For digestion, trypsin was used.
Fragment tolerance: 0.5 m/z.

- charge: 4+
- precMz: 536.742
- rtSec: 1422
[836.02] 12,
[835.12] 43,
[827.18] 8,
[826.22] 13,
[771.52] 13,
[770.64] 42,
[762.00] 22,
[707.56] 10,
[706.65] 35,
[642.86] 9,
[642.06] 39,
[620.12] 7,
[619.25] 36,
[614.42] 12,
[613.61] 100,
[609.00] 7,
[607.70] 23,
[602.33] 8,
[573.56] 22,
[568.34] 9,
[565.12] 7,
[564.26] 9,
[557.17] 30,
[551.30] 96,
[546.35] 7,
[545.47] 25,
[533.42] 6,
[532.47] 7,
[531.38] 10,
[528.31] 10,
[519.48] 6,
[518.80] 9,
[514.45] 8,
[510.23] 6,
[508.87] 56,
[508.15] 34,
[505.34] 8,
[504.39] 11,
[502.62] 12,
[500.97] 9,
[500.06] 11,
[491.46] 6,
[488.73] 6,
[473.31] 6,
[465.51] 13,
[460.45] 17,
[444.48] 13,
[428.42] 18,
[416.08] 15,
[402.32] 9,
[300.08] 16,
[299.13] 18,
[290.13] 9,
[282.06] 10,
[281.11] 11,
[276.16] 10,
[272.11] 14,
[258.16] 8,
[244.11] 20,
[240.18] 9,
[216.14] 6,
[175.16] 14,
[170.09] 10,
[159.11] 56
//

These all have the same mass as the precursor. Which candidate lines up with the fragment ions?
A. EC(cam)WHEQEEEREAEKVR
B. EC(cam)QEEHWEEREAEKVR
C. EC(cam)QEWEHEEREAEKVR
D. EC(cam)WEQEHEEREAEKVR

Best fit: D
Totals of matched b and y ions: 18 for A, 16 for B, 19 for C and 21 for D.

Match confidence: almost certain
Interpreted peaks: 175.16: y1 +R, 402.32: y3 +KV, 531.38: y4 +E, 602.33: y5 +A, 444.48: y7(2+) +RE, 508.87: y8(2+) +E, 573.56: y9(2+) +E, 642.06: y10(2+) +H, 428.42: y10(3+), 706.65: y11(2+) +E, 770.64: y12(2+) +Q, 835.12: y13(2+) +E, 557.17: y13(3+), 619.25: y14(3+) +W, 290.13: b2 +EC(cam), 272.11: b2-H2O, 159.11: W immonium